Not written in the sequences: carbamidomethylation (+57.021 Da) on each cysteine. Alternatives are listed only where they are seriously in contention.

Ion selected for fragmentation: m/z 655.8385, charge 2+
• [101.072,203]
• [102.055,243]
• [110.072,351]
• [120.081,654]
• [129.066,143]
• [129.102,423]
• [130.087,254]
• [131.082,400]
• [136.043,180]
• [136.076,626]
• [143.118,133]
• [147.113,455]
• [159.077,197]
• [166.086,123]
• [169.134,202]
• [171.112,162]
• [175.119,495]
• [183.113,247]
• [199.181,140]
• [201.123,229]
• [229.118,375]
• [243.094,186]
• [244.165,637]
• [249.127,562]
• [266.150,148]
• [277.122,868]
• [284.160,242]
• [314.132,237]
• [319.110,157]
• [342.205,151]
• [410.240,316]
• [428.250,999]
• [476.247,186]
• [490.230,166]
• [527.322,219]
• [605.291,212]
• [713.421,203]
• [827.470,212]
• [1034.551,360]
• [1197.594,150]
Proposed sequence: IM(diox)SSFSVVPSPK
Est. probability: 90%
PTMs: dioxidation on M2; Formula: C58H95N13O19S; Precursor mass error: +2.8 ppm; Intensity explained: 52%; Backbone bonds with an ion: 7 of 11; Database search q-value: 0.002; Neutral mass: 1309.662 Da
Peak assignments: 147.113 (y1), 244.165 (y2), 428.250 (y4), 527.322 (y5), 713.421 (y7), 1034.551 (y10), 1197.594 (y11), 277.122 (b2), 129.102 (y1-18), 130.087 (y1-17), 410.240 (y4-18), 249.127 (a2), 266.150 (int(VPS-18)), 284.160 (int(VPS)), 120.081 (immonium F)

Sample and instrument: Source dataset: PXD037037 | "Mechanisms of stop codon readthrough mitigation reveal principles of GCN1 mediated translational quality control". Organisms in this study: Caenorhabditis elegans and Homo sapiens. The protease used was trypsin. Which instrument and fragmentation? Q Exactive HF and HCD.